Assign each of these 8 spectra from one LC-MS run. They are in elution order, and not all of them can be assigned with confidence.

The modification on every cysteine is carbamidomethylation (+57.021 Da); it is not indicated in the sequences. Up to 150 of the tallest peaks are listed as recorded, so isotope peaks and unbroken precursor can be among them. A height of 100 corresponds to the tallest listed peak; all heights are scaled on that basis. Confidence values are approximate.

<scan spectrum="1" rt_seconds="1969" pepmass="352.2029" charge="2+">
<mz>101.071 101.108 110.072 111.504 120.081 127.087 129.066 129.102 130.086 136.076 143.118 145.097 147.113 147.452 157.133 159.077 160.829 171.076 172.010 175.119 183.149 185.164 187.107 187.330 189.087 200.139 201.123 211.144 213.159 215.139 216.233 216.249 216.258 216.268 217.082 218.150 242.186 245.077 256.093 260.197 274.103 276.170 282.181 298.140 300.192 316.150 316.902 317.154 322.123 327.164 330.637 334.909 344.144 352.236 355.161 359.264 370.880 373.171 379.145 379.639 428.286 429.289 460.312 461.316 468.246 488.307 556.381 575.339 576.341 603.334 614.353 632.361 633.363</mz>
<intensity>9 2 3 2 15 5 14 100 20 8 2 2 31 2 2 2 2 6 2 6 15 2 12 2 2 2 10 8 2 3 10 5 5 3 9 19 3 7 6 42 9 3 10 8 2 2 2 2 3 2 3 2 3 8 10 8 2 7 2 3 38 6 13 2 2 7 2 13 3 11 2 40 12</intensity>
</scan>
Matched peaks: 147.11 y(1); 260.20 y(2); 359.26 y(3); 460.31 y(4); 575.34 y(5); 632.36 y(6); 129.07 b(2); 129.10 y(1)-18; 130.09 y(1)-17; 242.19 y(2)-18; 614.35 y(6)-18; 101.07 a(2); 256.09 GDT-18 internal; 274.10 GDT internal; 298.14 DTV-18 internal; 316.15 DTV internal; 373.17 GDTV internal; 101.11 K immonium; 461.32 y(4) isotope; 576.34 y(5) isotope; 633.36 y(6) isotope
Proposed sequence: AGDTVLK (fairly confident)
PTMs: none
Formula: C30H54N8O11
Theoretical neutral mass: 702.3912 Da

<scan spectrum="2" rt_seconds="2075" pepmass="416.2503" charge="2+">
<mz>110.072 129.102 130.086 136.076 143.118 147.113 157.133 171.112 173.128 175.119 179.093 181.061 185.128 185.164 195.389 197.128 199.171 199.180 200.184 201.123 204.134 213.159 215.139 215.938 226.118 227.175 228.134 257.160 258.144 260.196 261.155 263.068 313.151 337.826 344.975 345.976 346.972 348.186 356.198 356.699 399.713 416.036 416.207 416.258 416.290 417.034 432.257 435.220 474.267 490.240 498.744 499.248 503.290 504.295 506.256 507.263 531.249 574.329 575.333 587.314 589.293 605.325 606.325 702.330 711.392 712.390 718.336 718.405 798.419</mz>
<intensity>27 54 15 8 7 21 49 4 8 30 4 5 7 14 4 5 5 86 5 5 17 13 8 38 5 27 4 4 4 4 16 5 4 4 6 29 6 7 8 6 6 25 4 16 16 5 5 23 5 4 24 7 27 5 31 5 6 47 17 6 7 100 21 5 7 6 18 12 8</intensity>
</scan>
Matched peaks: 147.11 y(1); 261.16 y(2); 348.19 y(3); 435.22 y(4); 506.26 y(5); 605.33 y(6); 718.41 y(7); 227.18 b(2); 129.10 y(1)-18; 130.09 y(1)-17; 587.31 y(6)-18; 199.18 a(2); 258.14 VAS internal; 200.18 a(2) isotope; 507.26 y(5) isotope; 606.33 y(6) isotope
Proposed sequence: IIVASSNK (confident)
PTMs: none
Formula: C36H66N10O12
Theoretical neutral mass: 830.4862 Da
Likely also present: ALDM[Oxidation]SHAASAVR/3 at m/z 415.54, with 175.12 y(1); 185.13 b(2); 432.26 y(4); 503.29 y(5); 574.33 y(6); 711.39 y(7); 798.42 y(8)

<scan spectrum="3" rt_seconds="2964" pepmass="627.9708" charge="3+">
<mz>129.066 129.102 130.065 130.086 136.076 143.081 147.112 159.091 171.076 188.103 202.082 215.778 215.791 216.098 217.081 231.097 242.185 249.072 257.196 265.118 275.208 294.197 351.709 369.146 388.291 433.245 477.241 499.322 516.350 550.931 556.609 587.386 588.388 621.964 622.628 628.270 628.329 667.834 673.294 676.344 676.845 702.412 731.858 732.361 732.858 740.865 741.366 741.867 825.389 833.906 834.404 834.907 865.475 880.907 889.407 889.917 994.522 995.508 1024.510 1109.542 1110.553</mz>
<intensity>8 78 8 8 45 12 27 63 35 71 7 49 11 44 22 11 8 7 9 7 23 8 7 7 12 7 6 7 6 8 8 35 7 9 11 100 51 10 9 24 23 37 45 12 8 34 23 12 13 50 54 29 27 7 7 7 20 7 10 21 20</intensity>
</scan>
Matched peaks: 147.11 y(1); 275.21 y(2); 388.29 y(3); 516.35 y(4); 994.52 y(8); 676.34 y(11)^2+; 740.87 y(12)^2+; 833.91 y(13)^2+; 216.10 b(2); 129.10 y(1)-18; 130.09 y(1)-17; 257.20 y(2)-18; 499.32 y(4)-17; 667.83 y(11)-17^2+; 731.86 y(12)-18^2+; 825.39 y(13)-17^2+; 188.10 a(2); 621.96 precursor-18^3+; 242.19 LK internal; 136.08 Y immonium; 159.09 W immonium; 676.85 y(11)^2+ isotope; 732.36 y(12)-18^2+ isotope; 732.86 y(12)-18^2+ 2nd isotope; 741.37 y(12)^2+ isotope; 741.87 y(12)^2+ 2nd isotope; 834.40 y(13)^2+ isotope; 834.91 y(13)^2+ 2nd isotope
Proposed sequence: NTWEDKNAYDEQLKK (confident)
PTMs: none
Formula: C82H124N22O29
Theoretical neutral mass: 1880.8905 Da

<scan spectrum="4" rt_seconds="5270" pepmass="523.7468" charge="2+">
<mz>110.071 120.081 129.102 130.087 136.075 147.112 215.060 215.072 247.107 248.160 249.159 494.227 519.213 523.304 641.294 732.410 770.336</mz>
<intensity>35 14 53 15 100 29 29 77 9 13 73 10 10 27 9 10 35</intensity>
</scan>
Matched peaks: 147.11 y(1); 248.16 y(2); 494.23 y(4); 641.29 y(5); 770.34 y(6); 129.10 y(1)-18; 130.09 y(1)-17; 249.16 a(2); 120.08 F immonium; 136.08 Y immonium
Proposed sequence: YIEFMDTK (fairly confident)
PTMs: none
Formula: C48H71N9O15S
Theoretical neutral mass: 1045.4790 Da

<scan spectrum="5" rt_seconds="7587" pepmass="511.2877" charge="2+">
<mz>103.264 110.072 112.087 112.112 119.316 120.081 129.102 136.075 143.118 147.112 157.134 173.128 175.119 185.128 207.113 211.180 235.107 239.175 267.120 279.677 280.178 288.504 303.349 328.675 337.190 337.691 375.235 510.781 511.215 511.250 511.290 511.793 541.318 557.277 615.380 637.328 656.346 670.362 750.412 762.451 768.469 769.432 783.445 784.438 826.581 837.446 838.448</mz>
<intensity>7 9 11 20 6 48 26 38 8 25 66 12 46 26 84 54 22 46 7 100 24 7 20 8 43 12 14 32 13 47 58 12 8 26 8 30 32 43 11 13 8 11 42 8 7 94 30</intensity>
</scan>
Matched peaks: 175.12 y(1); 375.24 y(3); 637.33 y(5); 750.41 y(6); 837.45 y(7); 185.13 b(2); 157.13 a(2); 511.29 precursor^2+; 112.09 R-17 immonium; 120.08 F immonium; 511.79 precursor^2+ isotope; 838.45 y(7) isotope
Proposed sequence: AISLFDISR (fairly confident)
PTMs: none
Formula: C46H76N12O14
Theoretical neutral mass: 1020.5604 Da

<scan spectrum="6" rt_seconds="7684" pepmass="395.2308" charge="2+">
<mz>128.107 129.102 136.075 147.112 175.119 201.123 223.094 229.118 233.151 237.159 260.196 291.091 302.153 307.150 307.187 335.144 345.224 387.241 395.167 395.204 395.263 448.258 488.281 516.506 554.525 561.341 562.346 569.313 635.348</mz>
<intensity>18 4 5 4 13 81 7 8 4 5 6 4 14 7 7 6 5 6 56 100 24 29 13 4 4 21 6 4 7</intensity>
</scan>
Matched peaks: 147.11 y(1); 260.20 y(2); 448.26 y(4); 561.34 y(5); 229.12 b(2); 129.10 y(1)-18; 201.12 a(2); 302.15 LGM internal; 562.35 y(5) isotope
Proposed sequence: DLLGMLK (leaning)

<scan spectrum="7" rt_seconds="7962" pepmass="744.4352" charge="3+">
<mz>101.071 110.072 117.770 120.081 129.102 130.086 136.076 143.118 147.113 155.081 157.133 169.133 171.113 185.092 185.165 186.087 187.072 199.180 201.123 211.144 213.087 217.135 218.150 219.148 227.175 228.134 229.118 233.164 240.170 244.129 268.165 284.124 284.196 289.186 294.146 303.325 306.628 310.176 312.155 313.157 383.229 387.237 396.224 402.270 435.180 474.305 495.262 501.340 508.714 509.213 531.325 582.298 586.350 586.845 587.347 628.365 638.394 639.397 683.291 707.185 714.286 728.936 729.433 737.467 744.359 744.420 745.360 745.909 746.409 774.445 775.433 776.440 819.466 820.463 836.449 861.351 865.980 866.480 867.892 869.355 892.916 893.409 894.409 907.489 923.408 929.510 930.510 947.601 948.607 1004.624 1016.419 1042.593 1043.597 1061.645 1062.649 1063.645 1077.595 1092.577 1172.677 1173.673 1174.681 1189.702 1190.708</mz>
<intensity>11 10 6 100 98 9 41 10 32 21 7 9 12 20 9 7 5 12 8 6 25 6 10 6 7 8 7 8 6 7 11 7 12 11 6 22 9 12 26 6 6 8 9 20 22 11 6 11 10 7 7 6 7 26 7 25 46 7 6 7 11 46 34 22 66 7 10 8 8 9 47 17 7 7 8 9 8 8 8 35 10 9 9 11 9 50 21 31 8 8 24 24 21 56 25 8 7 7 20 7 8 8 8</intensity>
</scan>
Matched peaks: no ion series assigned
Proposed sequence: none found

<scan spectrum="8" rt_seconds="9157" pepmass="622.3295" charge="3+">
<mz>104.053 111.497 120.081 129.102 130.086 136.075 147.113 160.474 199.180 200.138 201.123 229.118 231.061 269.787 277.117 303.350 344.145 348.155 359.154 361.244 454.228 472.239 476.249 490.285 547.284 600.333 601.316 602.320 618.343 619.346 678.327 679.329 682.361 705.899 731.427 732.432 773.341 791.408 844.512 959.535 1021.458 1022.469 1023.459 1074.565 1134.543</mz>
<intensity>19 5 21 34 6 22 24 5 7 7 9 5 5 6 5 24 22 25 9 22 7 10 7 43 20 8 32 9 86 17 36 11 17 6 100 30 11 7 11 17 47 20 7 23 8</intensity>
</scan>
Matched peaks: no ion series assigned
Proposed sequence: no confident match

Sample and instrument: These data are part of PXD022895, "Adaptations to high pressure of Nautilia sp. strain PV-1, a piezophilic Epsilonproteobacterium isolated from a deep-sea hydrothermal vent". The sample was obtained from Nautilia sp. PV-1. Sample details: strain: PV-1; material: cells; genome: NZ_CP026530. The peptides result from digestion with trypsin. Analysis was carried out on Q Exactive HF.